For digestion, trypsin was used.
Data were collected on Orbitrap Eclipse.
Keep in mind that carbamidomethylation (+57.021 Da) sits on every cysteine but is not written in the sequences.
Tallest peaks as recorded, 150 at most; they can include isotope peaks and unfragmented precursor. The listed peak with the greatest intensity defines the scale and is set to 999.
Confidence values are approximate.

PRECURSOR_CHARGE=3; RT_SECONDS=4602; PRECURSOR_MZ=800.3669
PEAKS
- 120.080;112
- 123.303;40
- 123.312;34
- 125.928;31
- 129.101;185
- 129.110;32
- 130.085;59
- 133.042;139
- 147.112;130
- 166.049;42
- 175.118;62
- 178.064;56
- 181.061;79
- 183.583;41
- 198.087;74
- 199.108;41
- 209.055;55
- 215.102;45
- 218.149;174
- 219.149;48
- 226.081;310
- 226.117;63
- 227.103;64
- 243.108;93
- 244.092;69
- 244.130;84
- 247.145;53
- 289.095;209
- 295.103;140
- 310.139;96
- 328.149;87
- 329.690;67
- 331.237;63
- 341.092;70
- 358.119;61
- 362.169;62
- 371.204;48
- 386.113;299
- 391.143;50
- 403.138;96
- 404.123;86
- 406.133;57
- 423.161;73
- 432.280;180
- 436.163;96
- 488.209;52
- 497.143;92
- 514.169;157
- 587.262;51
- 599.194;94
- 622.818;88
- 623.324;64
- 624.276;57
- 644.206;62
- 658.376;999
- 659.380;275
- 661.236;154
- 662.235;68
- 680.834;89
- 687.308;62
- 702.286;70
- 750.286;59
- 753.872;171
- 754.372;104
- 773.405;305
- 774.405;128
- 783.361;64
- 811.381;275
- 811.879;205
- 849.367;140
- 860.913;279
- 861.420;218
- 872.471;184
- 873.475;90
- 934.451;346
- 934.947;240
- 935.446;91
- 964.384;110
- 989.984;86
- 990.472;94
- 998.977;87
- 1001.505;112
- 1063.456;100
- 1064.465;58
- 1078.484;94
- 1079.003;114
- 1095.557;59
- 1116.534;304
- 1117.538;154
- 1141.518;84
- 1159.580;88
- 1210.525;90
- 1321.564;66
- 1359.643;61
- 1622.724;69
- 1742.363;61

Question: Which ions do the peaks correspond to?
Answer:
147.112  y1
218.149  y2
331.237  y3
432.280  y4
658.376  y6
329.690  y6++
773.405  y7
872.471  y8
1001.505  y9
1116.534  y10
622.818  y11++
1359.643  y12
753.872  y13++
811.381  y14++
860.913  y15++
934.451  y16++
1078.484  y18++
244.092  b2
404.123  b3
129.101  y1-H2O
130.085  y1-NH3
226.081  b2-H2O
386.113  b3-H2O
514.169  b4-H2O
661.236  b5-H2O
199.108  int. PE-CO
215.102  int. VD
219.149  int. FV-CO
227.103  int. PE
244.130  int. DK
247.145  int. FV
289.095  int. CQ
310.139  int. PET-H2O
328.149  int. PET
362.169  int. FVD
403.138  int. NCQ
436.163  int. CQF
120.080  imm F
133.042  imm C(cam)
623.324  y11++ 13C
659.380  y6 13C
662.235  b5-H2O 13C
754.372  y13++ 13C
774.405  y7 13C
811.879  y14++ 13C
861.420  y15++ 13C
873.475  y8 13C
934.947  y16++ 13C
935.446  y16++ 13C2
1117.538  y10 13C

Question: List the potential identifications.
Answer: ENCQFVDFDKDEVDPETLAK
Match confidence: strong

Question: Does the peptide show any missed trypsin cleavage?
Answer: The sequence shows 1: after K10.

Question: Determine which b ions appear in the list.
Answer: b2 and b3.